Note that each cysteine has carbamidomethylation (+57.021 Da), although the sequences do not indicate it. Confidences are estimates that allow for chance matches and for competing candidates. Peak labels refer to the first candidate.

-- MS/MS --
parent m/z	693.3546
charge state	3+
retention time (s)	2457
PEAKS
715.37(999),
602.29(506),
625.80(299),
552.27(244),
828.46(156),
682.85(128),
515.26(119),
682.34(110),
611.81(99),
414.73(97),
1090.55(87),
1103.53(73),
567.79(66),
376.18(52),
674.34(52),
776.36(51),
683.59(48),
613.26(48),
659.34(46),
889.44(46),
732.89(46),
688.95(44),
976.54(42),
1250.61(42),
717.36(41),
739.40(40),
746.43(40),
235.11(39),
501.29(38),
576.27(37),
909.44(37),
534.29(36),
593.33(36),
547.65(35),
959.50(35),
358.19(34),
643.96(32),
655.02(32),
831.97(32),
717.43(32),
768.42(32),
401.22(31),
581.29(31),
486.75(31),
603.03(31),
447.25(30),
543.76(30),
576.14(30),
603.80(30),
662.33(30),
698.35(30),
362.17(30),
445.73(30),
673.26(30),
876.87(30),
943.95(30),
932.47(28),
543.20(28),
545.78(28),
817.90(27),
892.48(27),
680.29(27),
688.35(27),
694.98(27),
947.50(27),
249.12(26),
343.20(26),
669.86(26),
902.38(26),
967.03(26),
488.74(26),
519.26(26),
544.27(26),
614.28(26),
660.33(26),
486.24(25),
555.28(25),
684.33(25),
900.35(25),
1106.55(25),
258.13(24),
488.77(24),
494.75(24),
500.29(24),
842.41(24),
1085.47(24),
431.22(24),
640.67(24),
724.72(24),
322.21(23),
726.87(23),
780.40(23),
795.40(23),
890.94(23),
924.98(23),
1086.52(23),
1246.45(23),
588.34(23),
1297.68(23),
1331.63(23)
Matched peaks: 249.12 -> a2, 258.13 -> y4^2+, 358.19 -> y6^2+, 362.17 -> VDF internal, 376.18 -> DFI internal, 401.22 -> y3, 414.73 -> y7^2+, 486.24 -> b8-17^2+, 494.75 -> b8^2+, 515.26 -> y4, 519.26 -> b4, 543.76 -> b9-17^2+, 545.78 -> y9^2+, 552.27 -> b9^2+, 602.29 -> y5, 625.80 -> b10^2+, 682.34 -> b11^2+, 682.85 -> b11^2+ 13C, 698.35 -> y6-17, 715.37 -> y6, 776.36 -> b6, 780.40 -> y13^2+, 828.46 -> y7, 889.44 -> b7, 892.48 -> y15-18^2+, 943.95 -> b16-17^2+, 1086.52 -> b9-17, 1090.55 -> y9, 1103.53 -> b9, 1250.61 -> b10
Peptide: EFNKQELVDFIISNPER [0.99]
PTMs: none
Calculated mass: 2077.0480 Da
Error: -2.9 ppm
Explained intensity: 60%
Cleavages seen: 10 of 16
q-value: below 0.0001
Order not fixed by the main ion series: E1-K4, Q5-E6, P15-R17

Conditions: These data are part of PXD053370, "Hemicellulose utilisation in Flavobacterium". Organism: Flavobacterium sp. F52. Sample conditions: strain: DSM2064 (UW101); material: whole cells; medium: minimal A medium with xyloglucan. The digestion used trypsin. The data come from Orbitrap Fusion.